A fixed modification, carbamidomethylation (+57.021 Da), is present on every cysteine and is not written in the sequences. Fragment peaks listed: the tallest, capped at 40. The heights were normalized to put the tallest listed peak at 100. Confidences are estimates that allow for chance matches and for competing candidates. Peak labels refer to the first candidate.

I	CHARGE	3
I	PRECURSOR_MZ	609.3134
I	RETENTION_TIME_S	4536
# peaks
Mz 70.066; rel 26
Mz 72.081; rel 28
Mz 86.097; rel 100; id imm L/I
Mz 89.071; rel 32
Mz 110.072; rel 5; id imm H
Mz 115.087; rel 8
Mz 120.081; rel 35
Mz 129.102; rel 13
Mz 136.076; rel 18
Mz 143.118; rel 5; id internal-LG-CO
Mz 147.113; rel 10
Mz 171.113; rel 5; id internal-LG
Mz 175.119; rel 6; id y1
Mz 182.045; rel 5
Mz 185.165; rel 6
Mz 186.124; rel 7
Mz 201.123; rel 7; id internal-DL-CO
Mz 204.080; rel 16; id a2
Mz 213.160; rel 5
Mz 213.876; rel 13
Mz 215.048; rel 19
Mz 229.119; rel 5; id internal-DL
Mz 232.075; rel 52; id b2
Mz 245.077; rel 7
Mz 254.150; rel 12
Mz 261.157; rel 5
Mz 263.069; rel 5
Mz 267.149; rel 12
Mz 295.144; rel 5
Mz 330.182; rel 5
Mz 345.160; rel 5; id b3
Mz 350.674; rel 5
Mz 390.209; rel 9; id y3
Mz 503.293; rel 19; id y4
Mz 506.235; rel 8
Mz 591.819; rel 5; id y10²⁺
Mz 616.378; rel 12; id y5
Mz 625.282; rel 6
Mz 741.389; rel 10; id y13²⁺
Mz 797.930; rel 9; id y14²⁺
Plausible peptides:
#1 ACLGLEHSNDLLLNTR [high]
Calculated mass: 1824.9152 Da | Bonds covered: 7 of 15 | From protein: Inositol-3-phosphate synthase (INO1, J9VYL3) | Taxon: Cryptococcus neoformans | Precursor neutral mass: 1824.918 Da | Order not fixed by the main ion series: A1-C2, G4-E6, H7-L11, N14-T15

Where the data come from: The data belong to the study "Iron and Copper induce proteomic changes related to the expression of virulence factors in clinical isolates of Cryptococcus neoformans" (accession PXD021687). Taxon: Cryptococcus neoformans VNI. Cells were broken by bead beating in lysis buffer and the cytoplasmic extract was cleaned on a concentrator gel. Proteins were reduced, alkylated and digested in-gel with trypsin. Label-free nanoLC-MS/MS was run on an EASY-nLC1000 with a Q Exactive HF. Sample conditions: strain: clinical isolate 2807 (VNI); material: cytoplasmic protein extract of yeast cells; medium: minimal medium. Protease used: trypsin. Instrument for these spectra: Q Exactive HF.